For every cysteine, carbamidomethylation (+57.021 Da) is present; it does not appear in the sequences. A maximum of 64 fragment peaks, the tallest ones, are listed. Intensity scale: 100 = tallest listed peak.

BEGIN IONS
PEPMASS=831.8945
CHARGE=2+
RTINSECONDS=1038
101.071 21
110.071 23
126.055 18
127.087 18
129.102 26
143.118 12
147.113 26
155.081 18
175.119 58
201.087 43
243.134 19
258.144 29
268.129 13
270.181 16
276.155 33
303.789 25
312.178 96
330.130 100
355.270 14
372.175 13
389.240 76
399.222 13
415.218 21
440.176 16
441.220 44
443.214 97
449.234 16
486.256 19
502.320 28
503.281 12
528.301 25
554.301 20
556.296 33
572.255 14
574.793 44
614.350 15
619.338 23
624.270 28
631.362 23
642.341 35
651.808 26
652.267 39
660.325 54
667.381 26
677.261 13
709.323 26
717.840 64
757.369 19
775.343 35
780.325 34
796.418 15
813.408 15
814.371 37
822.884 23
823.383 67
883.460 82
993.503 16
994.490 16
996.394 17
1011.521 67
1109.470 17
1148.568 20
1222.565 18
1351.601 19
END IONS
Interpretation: IDDGNHQSELIEHR [99%]
Formula: C68H107N23O26 | Precursor error: -0.8 ppm | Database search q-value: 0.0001 | From protein: Spectrin alpha chain, non-erythrocytic 1-like (LOC116308157, A0A6P8J9G7) | Termini: one end was not made by the enzyme
Fragment assignments:
ion	m/z
Imm-Q	101.071
Imm-H	110.071
y1	175.119
internal-EL	243.134
y2	312.178
y3	441.220
y4	554.301
y9(2+)	574.793
a6	624.270
y11-NH3(2+)	651.808
b6	652.267
y11(2+)	660.325
y5	667.381
y12-NH3(2+)	709.323
y12(2+)	717.840
y13(2+)	775.343
b7	780.325
y6	796.418
precursor-H2O(2+)	822.884
precursor-NH3(2+)	823.383
y7	883.460
y8-H2O	993.503
y8-NH3	994.490
b9	996.394
y8	1011.521
b10	1109.470
y9	1148.568
b11	1222.565
b12	1351.601

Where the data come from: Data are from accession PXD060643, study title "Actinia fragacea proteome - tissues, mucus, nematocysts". Sample: Actinia fragacea. Recorded for this sample: extract: SDT buffer protein extract, trypsin digest. Proteolytic enzyme: trypsin. Acquisition details: instrument Q Exactive HF, fragmentation HCD.